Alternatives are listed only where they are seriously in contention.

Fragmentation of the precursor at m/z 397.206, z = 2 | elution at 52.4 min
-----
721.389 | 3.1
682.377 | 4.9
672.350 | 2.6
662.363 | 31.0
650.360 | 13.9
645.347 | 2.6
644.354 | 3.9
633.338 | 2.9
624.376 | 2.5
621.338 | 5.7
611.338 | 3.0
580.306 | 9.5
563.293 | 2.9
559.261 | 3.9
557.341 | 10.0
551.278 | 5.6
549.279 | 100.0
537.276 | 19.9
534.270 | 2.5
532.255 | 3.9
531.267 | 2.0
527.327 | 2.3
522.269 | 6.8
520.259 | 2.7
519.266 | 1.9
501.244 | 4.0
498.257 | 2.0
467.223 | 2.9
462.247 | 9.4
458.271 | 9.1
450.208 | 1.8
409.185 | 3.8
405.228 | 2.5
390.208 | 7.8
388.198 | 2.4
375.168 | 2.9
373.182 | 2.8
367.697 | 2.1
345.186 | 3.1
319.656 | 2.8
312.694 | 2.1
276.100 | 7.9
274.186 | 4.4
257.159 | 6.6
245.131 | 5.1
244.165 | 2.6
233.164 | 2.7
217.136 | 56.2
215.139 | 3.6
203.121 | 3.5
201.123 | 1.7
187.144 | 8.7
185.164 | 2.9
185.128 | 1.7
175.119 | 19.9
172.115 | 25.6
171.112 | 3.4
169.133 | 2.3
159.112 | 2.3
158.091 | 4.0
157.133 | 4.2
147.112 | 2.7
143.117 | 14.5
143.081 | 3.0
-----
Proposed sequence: MLSGMVR (confidence 0.99)
Bonds covered: 6 of 6
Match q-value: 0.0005
Fragment assignments: 175.12 (y_1 +R), 274.19 (y_2 +V), 405.23 (y_3 +M), 462.25 (y_4 +G), 549.28 (y_5 +S), 662.36 (y_6 +L), 245.13 (b_2 +ML), 158.09 (y_1-NH3), 257.16 (y_2-NH3), 531.27 (y_5-H2O), 532.26 (y_5-NH3), 644.35 (y_6-H2O), 217.14 (a_2), 388.20 (precursor-H2O(2+)), 201.12 (int. LS), 276.10 (int. SGM), 375.17 (int. SGMV)

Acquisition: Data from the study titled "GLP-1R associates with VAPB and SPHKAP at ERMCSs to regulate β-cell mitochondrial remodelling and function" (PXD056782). The sample comes from Rattus norvegicus. Sample conditions: material: beta cell line (insulinoma cells); extract: anti-FLAG co-immunoprecipitate, on-bead tryptic digest. Proteolysis: trypsin. Spectra from Q Exactive, fragmentation method HCD.